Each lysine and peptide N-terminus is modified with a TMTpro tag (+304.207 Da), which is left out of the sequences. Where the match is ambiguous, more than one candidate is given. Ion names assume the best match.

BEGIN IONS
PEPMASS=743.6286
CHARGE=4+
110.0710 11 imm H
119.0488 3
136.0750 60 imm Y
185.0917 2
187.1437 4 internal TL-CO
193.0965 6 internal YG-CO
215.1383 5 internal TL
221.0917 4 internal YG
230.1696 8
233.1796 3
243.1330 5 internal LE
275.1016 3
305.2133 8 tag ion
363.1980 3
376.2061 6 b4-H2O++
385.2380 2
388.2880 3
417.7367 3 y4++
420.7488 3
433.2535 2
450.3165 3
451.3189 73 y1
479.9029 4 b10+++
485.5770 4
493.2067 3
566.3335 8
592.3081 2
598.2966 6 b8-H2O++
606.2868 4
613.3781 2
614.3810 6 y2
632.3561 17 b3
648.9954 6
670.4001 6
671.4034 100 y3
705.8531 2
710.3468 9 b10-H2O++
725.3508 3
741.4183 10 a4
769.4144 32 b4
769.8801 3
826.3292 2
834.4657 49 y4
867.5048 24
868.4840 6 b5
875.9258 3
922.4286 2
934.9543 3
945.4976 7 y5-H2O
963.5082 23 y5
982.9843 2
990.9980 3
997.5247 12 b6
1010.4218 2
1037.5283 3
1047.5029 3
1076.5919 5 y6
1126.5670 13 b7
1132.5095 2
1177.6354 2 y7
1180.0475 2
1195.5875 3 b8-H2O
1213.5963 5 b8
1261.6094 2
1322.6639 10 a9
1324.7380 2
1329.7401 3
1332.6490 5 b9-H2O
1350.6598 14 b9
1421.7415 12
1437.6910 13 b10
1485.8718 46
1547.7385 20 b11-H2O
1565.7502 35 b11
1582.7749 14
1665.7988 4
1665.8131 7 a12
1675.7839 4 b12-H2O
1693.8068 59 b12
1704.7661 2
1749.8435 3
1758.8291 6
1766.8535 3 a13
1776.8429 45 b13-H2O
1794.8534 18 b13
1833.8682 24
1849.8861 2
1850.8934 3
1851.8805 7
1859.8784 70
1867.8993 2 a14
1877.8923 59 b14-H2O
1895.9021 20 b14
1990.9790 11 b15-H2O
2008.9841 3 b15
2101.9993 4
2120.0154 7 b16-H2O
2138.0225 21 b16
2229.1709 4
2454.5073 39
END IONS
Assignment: EPTHVEESHSQQTTLEYGYK
Confidence: almost certain
Formula: C118[13C]14H201N29[15N]4O44 | Theoretical neutral mass: 2970.4856 Da | Error: -0.1 ppm

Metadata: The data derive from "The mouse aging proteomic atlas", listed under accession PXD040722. The sample material stems from Mus musculus. Sample details: strain: C57BL/6J; genotype: wild type; mixed in run: ages 6, 15, 24 and 30 months. The enzyme used for digestion was trypsin. MS instrument: Orbitrap Fusion Lumos.